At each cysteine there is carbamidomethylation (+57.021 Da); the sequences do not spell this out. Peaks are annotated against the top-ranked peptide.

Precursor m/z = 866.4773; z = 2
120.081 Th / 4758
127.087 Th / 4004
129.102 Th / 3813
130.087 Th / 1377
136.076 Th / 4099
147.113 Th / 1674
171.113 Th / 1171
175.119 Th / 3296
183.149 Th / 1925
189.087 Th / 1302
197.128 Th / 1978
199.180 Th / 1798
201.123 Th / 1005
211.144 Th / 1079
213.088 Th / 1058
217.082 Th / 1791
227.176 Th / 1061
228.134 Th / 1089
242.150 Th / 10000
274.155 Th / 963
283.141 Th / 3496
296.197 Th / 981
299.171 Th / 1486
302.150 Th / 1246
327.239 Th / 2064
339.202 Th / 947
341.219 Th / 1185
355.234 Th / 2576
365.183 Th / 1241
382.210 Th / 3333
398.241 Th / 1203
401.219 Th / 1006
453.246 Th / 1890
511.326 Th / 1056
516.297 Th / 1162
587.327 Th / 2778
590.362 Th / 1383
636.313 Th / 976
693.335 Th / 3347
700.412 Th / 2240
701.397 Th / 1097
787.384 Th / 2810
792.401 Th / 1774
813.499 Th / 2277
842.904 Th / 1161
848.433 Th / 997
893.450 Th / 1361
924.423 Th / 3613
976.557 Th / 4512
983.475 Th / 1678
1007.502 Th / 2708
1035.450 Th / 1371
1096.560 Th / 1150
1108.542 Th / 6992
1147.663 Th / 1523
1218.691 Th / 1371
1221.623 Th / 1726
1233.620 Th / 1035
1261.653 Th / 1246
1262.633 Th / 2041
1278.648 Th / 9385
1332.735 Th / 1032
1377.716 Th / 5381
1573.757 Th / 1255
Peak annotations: y1 (175.119), y5 (636.313), y6 (693.335), y7 (792.401), y8 (893.450), y9 (1007.502), y10 (1108.542), y11 (1221.623), y12 (1278.648), y13 (1377.716), b3 (242.150), b4 (355.234), b6 (511.326), a4 (327.239)
Putative peptide: GALIVGITNTVGSTICR (99%)
Modifications: only the fixed ones
Explained intensity: 36%
Bond coverage: 11 of 16
Source protein: glutamine--fructose-6-phosphate transaminase (isomerizing) (DPMN_029945, A0A9D4RHL1)
Precursor neutral mass: 1730.940 Da

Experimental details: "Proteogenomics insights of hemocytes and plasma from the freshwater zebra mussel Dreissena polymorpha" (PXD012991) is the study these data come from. The sample originates from Dreissena polymorpha. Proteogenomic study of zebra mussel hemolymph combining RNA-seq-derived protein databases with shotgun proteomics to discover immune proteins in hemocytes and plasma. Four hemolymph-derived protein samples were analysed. The peptides result from digestion with trypsin. Source instrument: Q Exactive.